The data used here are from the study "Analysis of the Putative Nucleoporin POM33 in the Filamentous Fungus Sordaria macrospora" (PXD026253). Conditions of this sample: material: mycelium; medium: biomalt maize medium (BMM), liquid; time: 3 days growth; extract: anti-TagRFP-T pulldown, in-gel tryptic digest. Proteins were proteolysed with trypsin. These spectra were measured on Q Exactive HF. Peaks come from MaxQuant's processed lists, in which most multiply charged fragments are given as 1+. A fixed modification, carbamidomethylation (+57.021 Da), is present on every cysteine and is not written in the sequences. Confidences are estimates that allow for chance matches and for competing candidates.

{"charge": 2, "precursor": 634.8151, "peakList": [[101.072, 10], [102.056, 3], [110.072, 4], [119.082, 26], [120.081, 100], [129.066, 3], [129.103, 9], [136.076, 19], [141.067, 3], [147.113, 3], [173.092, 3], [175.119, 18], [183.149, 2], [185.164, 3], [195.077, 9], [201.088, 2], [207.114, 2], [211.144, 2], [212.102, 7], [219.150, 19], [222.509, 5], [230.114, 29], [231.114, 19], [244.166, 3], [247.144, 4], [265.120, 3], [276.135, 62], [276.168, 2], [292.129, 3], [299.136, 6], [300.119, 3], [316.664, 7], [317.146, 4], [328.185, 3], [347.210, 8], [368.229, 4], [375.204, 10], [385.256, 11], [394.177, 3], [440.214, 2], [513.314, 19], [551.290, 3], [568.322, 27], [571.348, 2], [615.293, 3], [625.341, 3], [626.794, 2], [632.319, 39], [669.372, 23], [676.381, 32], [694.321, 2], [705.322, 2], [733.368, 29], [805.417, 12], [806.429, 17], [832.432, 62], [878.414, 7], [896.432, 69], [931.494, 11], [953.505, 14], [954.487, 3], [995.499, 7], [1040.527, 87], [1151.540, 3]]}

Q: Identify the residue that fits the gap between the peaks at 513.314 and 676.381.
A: Spacing 163.067 -> tyrosine (Y), residue mass 163.063.

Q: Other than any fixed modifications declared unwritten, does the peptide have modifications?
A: Negative.

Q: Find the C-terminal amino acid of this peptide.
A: Residue: arginine (R).

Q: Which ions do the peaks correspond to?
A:
* 120.081 = F immonium
* 676.381 = y6
* 230.114 = b2
* 136.076 = Y immonium
* 513.314 = y5
* 175.119 = y1
* 805.417 = y7
* 385.256 = y3
* 101.072 = Q immonium
* 212.102 = b2-H2O
* 299.136 = b3-H2O
* 368.229 = y3-NH3
* 317.146 = b3
* 292.129 = internal YGA
* 102.056 = E immonium
* 300.119 = b3-NH3

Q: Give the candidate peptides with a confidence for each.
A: TQSFEYGAPIR (very strong)

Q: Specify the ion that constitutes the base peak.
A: The ion at m/z 120.081 is F immonium, corresponding to the immonium ion of phenylalanine.